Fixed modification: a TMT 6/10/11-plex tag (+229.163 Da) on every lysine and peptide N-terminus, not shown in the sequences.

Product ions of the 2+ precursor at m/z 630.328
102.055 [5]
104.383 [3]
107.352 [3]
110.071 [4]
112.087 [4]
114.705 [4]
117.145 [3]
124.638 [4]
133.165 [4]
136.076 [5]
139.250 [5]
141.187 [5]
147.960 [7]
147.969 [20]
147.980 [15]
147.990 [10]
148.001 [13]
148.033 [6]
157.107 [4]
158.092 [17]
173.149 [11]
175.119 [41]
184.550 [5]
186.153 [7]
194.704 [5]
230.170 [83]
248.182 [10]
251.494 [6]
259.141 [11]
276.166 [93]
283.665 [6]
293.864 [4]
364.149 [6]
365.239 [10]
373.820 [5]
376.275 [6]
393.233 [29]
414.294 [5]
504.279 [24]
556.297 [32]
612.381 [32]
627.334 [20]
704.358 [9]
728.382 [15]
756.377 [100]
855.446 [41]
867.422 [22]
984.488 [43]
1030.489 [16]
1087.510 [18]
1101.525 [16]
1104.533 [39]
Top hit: YYAEVETR, almost certain, 99%
Modifications: only the fixed ones; Monoisotopic mass: 1258.6397 Da; Explained intensity: 67%; Bonds covered: 7 of 7; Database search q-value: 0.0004
Peak annotations:
102.055 [5] (immonium E)
104.383 [3] (unassigned)
107.352 [3] (unassigned)
110.071 [4] (unassigned)
112.087 [4] (immonium R-NH3)
114.705 [4] (unassigned)
117.145 [3] (unassigned)
124.638 [4] (unassigned)
133.165 [4] (unassigned)
136.076 [5] (immonium Y)
139.250 [5] (unassigned)
141.187 [5] (unassigned)
147.960 [7] (unassigned)
147.969 [20] (unassigned)
147.980 [15] (unassigned)
147.990 [10] (unassigned)
148.001 [13] (unassigned)
148.033 [6] (unassigned)
157.107 [4] (y1-H2O)
158.092 [17] (y1-NH3)
173.149 [11] (unassigned)
175.119 [41] (y1)
184.550 [5] (unassigned)
186.153 [7] (unassigned)
194.704 [5] (unassigned)
230.170 [83] (intact tag)
248.182 [10] (unassigned)
251.494 [6] (unassigned)
259.141 [11] (y2-NH3)
276.166 [93] (y2)
283.665 [6] (unassigned)
293.864 [4] (unassigned)
364.149 [6] (internal-YAE)
365.239 [10] (a1)
373.820 [5] (unassigned)
376.275 [6] (unassigned)
393.233 [29] (b1)
414.294 [5] (unassigned)
504.279 [24] (y4)
556.297 [32] (b2)
612.381 [32] (unassigned)
627.334 [20] (b3)
704.358 [9] (y6)
728.382 [15] (a4)
756.377 [100] (b4)
855.446 [41] (b5)
867.422 [22] (y7)
984.488 [43] (b6)
1030.489 [16] (unassigned)
1087.510 [18] (unassigned)
1101.525 [16] (unassigned)
1104.533 [39] (unassigned)

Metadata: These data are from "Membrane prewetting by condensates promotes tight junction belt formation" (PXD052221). Taxon: Canis lupus familiaris. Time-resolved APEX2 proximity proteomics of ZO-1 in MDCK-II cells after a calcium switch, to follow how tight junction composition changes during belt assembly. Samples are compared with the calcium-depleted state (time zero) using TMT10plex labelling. Sample conditions: strain: MDCK-II. Proteins were subjected to digestion with trypsin. Acquisition instrument: Orbitrap Fusion Lumos.